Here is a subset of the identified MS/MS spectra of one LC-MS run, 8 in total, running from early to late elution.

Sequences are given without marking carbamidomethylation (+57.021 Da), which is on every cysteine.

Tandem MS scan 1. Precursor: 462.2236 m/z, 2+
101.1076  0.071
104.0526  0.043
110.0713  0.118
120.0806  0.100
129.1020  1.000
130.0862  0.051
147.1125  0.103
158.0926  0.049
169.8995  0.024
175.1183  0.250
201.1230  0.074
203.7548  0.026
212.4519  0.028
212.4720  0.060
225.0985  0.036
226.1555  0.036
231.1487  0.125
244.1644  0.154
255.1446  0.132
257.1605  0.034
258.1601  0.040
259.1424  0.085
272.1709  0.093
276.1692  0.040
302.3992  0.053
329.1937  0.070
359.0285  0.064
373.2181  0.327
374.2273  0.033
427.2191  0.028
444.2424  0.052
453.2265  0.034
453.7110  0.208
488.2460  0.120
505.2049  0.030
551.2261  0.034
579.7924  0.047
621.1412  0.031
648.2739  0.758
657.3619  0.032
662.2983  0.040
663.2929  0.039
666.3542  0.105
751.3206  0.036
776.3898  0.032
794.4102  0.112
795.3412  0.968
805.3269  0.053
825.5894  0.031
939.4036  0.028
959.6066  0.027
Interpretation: KFCDTPR - 99%
Marked peaks: a(1) 101.1076 | imm. F 120.0806 | y(1)-NH3 158.0926 | y(1) 175.1183 | y(2)-NH3 255.1446 | b(2)-H2O 258.1601 | b(2)-NH3 259.1424 | y(2) 272.1709 | b(2) 276.1692 | y(3) 373.2181 | y(3) isotope 374.2273 | prec-NH3 2+ 453.7110 | y(4) 488.2460 | b(4) 551.2261 | y(5) 648.2739 | y(6) 795.3412

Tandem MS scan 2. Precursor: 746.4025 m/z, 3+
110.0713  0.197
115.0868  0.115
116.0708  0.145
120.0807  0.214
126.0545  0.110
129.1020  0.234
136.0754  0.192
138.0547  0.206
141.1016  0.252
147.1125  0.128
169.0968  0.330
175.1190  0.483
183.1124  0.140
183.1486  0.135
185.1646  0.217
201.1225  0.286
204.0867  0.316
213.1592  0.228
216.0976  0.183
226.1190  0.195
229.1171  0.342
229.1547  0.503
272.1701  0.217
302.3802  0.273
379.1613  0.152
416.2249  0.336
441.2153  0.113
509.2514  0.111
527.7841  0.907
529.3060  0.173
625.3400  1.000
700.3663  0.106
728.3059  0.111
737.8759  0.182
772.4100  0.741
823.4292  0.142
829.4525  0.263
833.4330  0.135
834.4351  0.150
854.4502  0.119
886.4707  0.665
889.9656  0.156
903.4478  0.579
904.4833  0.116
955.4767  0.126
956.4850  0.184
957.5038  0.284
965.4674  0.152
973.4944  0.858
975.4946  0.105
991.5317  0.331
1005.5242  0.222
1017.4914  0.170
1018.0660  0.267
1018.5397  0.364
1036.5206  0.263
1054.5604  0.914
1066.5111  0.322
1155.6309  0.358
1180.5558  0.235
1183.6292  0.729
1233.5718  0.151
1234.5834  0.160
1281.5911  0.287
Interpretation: LRLEASTSDPLPAGGGSVLPGSR - 90%
Marked peaks: y(1) 175.1190 | int(PAG) 226.1190 | y(4) 416.2249 | y(12) 2+ 527.7841 | y(5) 529.3060 | y(9) 829.4525 | y(10) 886.4707 | b(9)-H2O 955.4767 | y(11) 957.5038 | b(9) 973.4944 | y(21)-H2O 2+ 975.4946 | y(12) 1054.5604 | a(11) 1155.6309 | b(11) 1183.6292

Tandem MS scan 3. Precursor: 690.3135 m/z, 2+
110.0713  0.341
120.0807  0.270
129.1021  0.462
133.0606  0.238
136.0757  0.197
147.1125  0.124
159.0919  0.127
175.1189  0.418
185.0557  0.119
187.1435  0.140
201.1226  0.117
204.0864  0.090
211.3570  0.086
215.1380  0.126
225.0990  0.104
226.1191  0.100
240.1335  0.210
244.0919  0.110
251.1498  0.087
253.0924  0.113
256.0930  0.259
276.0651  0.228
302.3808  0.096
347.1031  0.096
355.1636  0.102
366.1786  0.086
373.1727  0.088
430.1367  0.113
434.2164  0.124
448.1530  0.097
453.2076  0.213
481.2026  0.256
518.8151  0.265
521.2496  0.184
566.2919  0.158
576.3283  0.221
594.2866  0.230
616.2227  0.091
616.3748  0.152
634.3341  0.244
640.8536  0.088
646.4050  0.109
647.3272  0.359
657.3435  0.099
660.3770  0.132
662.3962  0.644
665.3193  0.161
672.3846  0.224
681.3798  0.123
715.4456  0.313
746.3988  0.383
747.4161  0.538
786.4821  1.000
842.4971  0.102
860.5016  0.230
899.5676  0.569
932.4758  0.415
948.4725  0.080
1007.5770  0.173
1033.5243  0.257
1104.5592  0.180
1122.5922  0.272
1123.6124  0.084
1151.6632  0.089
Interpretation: DCATWVNVVCR - 99%
Marked peaks: imm. W 159.0919 | y(1) 175.1189 | b(2) 276.0651 | b(3) 347.1031 | b(4)-H2O 430.1367 | y(3) 434.2164 | b(4) 448.1530 | b(5)-H2O 616.2227 | y(5) 647.3272 | y(6) 746.3988 | y(7) 932.4758 | y(8) 1033.5243 | y(9) 1104.5592

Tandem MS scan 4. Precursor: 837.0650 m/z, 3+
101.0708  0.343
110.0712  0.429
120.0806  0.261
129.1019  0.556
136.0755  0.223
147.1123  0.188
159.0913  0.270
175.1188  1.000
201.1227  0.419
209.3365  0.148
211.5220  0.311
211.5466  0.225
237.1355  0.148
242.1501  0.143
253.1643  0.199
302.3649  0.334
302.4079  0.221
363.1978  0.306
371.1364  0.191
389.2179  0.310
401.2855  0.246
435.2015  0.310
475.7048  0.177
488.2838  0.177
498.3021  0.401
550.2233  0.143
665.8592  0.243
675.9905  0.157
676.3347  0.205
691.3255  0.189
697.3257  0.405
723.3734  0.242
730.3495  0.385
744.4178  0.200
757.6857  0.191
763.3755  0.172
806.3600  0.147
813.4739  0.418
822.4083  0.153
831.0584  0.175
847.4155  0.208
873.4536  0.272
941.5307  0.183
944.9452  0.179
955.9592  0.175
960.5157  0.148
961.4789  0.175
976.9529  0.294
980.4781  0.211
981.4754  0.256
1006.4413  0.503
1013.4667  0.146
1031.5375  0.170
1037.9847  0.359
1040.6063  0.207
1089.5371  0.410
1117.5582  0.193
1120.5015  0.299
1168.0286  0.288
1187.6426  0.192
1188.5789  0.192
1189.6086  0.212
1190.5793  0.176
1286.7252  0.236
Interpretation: LRLDYLWAAQAEEERDDMER - 90%
Marked peaks: imm. Q 101.0708 | imm. Y 136.0755 | imm. W 159.0913 | y(1) 175.1188 | b(2)-NH3 253.1643 | y(3) 435.2015 | y(7) 2+ 475.7048 | b(4) 498.3021 | y(4) 550.2233 | prec-H2O 3+ 831.0584 | b(7) 960.5157 | b(16) 2+ 980.4781 | y(16) 2+ 1006.4413 | b(8) 1031.5375 | b(17) 2+ 1037.9847 | y(18) 2+ 1120.5015 | b(19) 2+ 1168.0286
Probable co-eluting peptide: FLQVFVQPANVAITK [z=2] - y(1) 147.1123 | b(3) 389.2179 | b(4) 488.2838 | y(8) 813.4739 | y(9) 941.5307 | y(10) 1040.6063 | y(12) 1286.7252

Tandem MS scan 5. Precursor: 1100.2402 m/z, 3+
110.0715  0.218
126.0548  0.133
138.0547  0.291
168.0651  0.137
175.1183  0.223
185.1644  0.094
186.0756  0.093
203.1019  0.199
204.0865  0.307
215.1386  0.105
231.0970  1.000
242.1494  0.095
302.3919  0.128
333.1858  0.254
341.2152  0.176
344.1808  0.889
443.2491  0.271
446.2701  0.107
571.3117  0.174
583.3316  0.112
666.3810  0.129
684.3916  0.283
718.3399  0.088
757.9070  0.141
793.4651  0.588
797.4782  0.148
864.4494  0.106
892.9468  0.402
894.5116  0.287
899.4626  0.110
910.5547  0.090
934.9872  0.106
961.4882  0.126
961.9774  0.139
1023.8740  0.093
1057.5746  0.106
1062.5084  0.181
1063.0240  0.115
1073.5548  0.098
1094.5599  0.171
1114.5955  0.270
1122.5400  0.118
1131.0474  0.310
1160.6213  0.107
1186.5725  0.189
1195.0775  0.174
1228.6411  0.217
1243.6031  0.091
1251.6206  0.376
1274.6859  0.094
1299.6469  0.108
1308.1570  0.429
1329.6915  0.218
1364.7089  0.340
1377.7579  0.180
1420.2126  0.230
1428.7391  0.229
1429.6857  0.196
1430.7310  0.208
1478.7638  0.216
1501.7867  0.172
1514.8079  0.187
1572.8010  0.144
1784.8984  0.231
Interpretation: TEIVQLLLQHMAHPDAATTNGYTPLHISAR - 99%
Marked peaks: imm. H 110.0715 | y(1) 175.1183 | a(2) 203.1019 | b(2) 231.0970 | int(QL) 242.1494 | y(3) 333.1858 | int(IVQ) 341.2152 | b(3) 344.1808 | b(4) 443.2491 | y(4) 446.2701 | b(5) 571.3117 | y(5) 583.3316 | b(6)-H2O 666.3810 | b(6) 684.3916 | b(13) 2+ 757.9070 | y(7) 793.4651 | b(7) 797.4782 | y(17) 2+ 892.9468 | y(8) 894.5116 | b(16) 2+ 899.4626 | b(8) 910.5547 | b(17) 2+ 934.9872 | y(18) 2+ 961.4882 | y(18) 2+ isotope 961.9774 | y(9) 1057.5746 | y(20) 2+ 1062.5084 | y(20) 2+ isotope 1063.0240 | prec-NH3 3+ 1094.5599 | y(10) 1114.5955 | y(21)-NH3 2+ 1122.5400 | y(21) 2+ 1131.0474 | y(22)-NH3 2+ 1186.5725 | y(22) 2+ 1195.0775 | y(11) 1228.6411 | y(23) 2+ 1251.6206 | y(24)-NH3 2+ 1299.6469 | y(24) 2+ 1308.1570 | y(12) 1329.6915 | y(25) 2+ 1364.7089 | b(12) 1377.7579 | y(26)-NH3 2+ 1420.2126 | y(26) 2+ 1428.7391 | y(13) 1430.7310 | y(14) 1501.7867 | b(13) 1514.8079 | y(15) 1572.8010 | y(17) 1784.8984

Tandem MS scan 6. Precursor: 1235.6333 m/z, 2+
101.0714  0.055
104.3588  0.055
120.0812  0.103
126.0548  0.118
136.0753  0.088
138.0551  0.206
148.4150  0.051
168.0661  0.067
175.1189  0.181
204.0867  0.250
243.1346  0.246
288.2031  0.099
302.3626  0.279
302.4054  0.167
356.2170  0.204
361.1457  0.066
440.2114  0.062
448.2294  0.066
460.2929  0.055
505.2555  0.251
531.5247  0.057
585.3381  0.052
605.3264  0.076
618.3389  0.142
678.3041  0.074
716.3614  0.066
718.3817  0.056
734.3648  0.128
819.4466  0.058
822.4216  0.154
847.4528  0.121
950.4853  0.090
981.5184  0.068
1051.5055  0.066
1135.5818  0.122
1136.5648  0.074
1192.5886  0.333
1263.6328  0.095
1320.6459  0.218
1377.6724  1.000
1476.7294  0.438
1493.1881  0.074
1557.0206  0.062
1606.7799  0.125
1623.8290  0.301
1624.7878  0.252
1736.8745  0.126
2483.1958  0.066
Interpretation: LELYSQLFVGGAGGQQGFLGCIR - 99%
Marked peaks: imm. Q 101.0714 | imm. F 120.0812 | imm. Y 136.0753 | y(1) 175.1189 | b(2) 243.1346 | y(2) 288.2031 | b(3) 356.2170 | y(3) 448.2294 | y(4) 505.2555 | y(5) 618.3389 | b(6)-H2O 716.3614 | b(6) 734.3648 | y(7) 822.4216 | b(7) 847.4528 | y(8) 950.4853 | y(10) 1135.5818 | y(11) 1192.5886 | y(12) 1263.6328 | y(13) 1320.6459 | y(14) 1377.6724 | y(15) 1476.7294 | y(16)-NH3 1606.7799 | y(16) 1623.8290 | y(17) 1736.8745

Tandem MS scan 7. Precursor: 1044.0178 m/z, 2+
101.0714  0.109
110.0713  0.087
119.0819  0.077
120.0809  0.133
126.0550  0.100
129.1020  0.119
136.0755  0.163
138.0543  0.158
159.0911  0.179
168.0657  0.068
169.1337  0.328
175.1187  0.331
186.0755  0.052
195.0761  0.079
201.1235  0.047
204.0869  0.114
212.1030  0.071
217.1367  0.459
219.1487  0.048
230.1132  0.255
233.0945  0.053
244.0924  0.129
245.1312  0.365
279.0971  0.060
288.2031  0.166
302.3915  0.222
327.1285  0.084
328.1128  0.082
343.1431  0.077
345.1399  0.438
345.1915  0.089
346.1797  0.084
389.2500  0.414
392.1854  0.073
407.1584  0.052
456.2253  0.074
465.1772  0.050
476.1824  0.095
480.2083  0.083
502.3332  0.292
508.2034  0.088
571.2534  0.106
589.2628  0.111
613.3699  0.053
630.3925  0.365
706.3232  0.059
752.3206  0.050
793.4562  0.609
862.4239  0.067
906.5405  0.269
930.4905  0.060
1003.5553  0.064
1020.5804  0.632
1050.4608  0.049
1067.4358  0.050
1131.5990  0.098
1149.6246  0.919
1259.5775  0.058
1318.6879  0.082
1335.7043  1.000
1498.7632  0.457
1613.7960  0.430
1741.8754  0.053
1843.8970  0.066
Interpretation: LMTQDYWENLYQLTLR - 99%
Marked peaks: imm. Q 101.0714 | imm. Y 136.0755 | imm. W 159.0911 | y(1) 175.1187 | int(TQ-H2O) 212.1030 | a(2) 217.1367 | int(TQ) 230.1132 | int(MT) 233.0945 | int(QD) 244.0924 | b(2) 245.1312 | int(DY) 279.0971 | y(2) 288.2031 | int(TQD-H2O) 327.1285 | int(TQD) 345.1399 | b(3) 346.1797 | y(3) 389.2500 | int(QDY) 407.1584 | b(4)-H2O 456.2253 | int(DYW) 465.1772 | int(MTQD) 476.1824 | y(4) 502.3332 | int(TQDY) 508.2034 | b(5)-H2O 571.2534 | b(5) 589.2628 | y(5)-NH3 613.3699 | y(5) 630.3925 | b(6) 752.3206 | y(6) 793.4562 | y(13)-H2O 2+ 862.4239 | y(7) 906.5405 | y(8)-NH3 1003.5553 | y(8) 1020.5804 | y(9) 1149.6246 | y(10)-NH3 1318.6879 | y(10) 1335.7043 | y(11) 1498.7632 | y(12) 1613.7960

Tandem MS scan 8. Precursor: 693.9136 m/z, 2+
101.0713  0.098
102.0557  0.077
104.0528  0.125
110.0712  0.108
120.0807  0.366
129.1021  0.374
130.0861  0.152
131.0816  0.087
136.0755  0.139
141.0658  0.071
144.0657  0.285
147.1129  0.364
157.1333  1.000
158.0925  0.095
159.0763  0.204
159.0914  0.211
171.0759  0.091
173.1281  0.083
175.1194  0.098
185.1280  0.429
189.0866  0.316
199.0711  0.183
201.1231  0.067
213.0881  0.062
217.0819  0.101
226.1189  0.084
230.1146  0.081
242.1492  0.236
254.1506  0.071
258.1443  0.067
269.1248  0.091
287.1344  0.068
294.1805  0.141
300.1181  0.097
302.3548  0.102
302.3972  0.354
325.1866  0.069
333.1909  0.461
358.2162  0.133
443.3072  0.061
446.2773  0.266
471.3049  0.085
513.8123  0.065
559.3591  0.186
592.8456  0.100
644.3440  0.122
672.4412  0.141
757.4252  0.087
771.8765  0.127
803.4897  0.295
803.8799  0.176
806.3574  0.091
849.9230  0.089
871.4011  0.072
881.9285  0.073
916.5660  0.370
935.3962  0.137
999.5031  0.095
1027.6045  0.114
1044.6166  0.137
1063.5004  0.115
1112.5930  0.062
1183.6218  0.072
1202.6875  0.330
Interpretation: ALGTQLMLLLWK - 99%
Marked peaks: imm. Q 101.0713 | imm. M 104.0528 | y(1)-H2O 129.1021 | y(1)-NH3 130.0861 | int(GT-CO) 131.0816 | int(GT-H2O) 141.0658 | y(1) 147.1129 | a(2) 157.1333 | int(GT) 159.0763 | imm. W 159.0914 | b(2) 185.1280 | int(TQ) 230.1146 | b(3) 242.1492 | int(GTQ-H2O) 269.1248 | int(GTQ) 287.1344 | b(4)-H2O 325.1866 | y(2) 333.1909 | int(LML) 358.2162 | y(3) 446.2773 | int(LMLL) 471.3049 | y(4) 559.3591 | y(10)-H2O 2+ 592.8456 | y(5) 672.4412 | y(6) 803.4897 | y(7) 916.5660 | y(8)-NH3 1027.6045 | y(8) 1044.6166 | y(10) 1202.6875

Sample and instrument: The study's record names Mus musculus and Rattus norvegicus. Sample conditions: material: brain membrane fraction; treatment: none (input membranes); method: Q Exactive HF-X, HCD top25. Digestion protease: trypsin. The fragments were produced by HCD.